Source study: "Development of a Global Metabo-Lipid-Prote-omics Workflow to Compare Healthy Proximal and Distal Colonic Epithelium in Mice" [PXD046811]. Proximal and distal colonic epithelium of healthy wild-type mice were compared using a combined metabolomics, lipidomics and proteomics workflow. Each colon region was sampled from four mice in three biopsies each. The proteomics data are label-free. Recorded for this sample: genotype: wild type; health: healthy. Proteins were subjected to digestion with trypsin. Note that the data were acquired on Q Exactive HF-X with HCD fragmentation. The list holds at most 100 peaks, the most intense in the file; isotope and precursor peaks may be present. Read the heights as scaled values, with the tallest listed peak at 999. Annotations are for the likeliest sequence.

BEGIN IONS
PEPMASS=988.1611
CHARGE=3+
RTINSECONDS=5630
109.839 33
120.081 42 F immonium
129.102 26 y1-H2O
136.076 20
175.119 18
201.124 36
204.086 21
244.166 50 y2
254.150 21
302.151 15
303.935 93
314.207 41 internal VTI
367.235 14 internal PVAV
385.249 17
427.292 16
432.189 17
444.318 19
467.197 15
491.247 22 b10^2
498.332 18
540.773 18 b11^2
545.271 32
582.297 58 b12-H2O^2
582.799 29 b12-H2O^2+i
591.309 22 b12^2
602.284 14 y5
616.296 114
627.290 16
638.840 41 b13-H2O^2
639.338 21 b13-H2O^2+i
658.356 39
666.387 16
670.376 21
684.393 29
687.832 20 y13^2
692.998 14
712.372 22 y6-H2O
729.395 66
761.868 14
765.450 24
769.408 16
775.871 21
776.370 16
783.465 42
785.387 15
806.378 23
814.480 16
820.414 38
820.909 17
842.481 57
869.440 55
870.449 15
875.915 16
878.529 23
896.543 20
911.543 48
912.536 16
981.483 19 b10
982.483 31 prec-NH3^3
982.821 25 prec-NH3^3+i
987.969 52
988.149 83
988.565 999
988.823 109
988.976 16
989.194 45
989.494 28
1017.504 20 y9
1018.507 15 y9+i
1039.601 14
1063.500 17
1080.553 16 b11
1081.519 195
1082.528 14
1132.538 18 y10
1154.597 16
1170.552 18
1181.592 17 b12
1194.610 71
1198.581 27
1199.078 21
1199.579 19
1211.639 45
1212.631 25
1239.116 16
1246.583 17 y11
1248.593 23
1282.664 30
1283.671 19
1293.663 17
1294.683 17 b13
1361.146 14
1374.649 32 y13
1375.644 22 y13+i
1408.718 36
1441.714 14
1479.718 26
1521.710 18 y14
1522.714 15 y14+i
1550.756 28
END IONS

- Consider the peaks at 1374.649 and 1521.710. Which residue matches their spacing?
  They sit 147.061 apart, and that matches phenylalanine (F) (residue mass 147.068).

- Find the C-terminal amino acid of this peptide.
  Lysine [K].

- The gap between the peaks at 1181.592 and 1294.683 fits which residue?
  The step is 113.091; leucine or isoleucine (L/I) has residue mass 113.084 and matches it.

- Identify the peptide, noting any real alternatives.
  * KGPGMENPVAVTIFFGANDSSLKDENPK [99%]